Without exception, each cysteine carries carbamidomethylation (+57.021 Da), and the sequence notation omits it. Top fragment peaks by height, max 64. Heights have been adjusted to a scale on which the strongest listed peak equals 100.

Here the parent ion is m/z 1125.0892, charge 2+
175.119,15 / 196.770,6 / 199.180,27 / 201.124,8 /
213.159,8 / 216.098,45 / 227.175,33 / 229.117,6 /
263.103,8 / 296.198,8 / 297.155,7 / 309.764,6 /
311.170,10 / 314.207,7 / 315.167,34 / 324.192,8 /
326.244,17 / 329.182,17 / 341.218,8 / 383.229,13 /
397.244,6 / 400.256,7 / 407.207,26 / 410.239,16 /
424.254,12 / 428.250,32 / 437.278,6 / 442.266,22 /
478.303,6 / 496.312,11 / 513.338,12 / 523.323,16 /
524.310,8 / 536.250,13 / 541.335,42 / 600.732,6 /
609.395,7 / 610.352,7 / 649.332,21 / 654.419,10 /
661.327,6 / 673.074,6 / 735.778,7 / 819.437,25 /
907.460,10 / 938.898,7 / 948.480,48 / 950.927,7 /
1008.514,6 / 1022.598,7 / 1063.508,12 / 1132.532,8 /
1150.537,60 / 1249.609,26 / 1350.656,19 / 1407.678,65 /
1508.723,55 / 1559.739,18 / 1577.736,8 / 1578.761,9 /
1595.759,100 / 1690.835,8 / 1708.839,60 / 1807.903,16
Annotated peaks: 175.119 (y1), 407.207 (y3), 536.250 (y4), 649.332 (y5), 819.437 (y7), 948.480 (y8), 1063.508 (y9), 1150.537 (y10), 1249.609 (y11), 1350.656 (y12), 1407.678 (y13), 1508.723 (y14), 1595.759 (y15), 1708.839 (y16), 1807.903 (y17), 227.175 (b2), 314.207 (b3), 442.266 (b4), 541.335 (b5), 654.419 (b6), 1132.532 (y10-H2O), 1577.736 (y15-H2O), 1690.835 (y16-H2O), 296.198 (b3-H2O), 424.254 (b4-H2O), 523.323 (b5-H2O), 524.310 (b5-NH3), 199.180 (a2), 513.338 (a5), 201.124 (int. LS), 213.159 (int. VL), 216.098 (int. SQ), 297.155 (int. SQV-H2O), 311.170 (int. LSQ-H2O), 315.167 (int. SQV), 329.182 (int. LSQ), 341.218 (int. QVL), 428.250 (int. LSQV)
Top candidate: LLSQVLSTGTVSDEGILETMR, 0.99
Theoretical neutral mass: 2248.1621 Da | Mass error: +0.8 ppm | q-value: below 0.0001 | Neutral mass: 2248.164 Da | Stretches of unproven order: G15-I16, T19-M20

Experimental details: Source organism: Dicentrarchus labrax. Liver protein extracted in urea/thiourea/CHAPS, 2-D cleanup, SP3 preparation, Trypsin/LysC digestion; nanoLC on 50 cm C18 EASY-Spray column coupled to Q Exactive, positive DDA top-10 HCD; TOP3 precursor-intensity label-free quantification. Conditions of this sample: material: liver; time: 85 days of feeding. The proteins underwent trypsin digestion. The spectra were recorded on Q Exactive.